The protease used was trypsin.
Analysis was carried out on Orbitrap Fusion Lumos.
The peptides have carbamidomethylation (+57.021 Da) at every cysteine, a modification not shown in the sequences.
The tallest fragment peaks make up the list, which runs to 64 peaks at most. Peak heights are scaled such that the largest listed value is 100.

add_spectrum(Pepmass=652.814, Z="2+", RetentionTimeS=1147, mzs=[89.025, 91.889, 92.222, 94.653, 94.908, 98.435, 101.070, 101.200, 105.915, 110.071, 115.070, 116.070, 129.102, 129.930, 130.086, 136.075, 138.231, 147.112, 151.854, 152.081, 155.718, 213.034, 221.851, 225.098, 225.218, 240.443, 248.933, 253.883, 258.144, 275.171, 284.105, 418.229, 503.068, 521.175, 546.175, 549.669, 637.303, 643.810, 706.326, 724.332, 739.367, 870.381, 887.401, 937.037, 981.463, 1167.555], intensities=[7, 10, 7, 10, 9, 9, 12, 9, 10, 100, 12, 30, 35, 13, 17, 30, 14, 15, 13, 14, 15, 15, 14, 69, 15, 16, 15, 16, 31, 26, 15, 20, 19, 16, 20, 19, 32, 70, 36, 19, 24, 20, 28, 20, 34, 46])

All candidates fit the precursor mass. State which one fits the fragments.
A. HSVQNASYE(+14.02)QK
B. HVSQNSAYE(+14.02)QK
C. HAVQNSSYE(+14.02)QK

Answer: A, HSVQNASYE(+14.02)QK. The b and y ion matches total 10 for A, 8 for B and 7 for C.

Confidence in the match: good, 90%
Interpreted peaks: 147.112 = y1, 275.171 = y2, 418.229 = y3, 739.367 = y6, 981.463 = y8, 1167.555 = y10, 225.098 = b2, 637.303 = b6, 724.332 = b7, 887.401 = b8, 129.102 = y1-H2O, 130.086 = y1-NH3, 258.144 = y2-NH3, 706.326 = b7-H2O, 870.381 = b8-NH3, 643.810 = parent-H2O++, 101.070 = Imm-Q, 110.071 = Imm-H, 136.075 = Imm-Y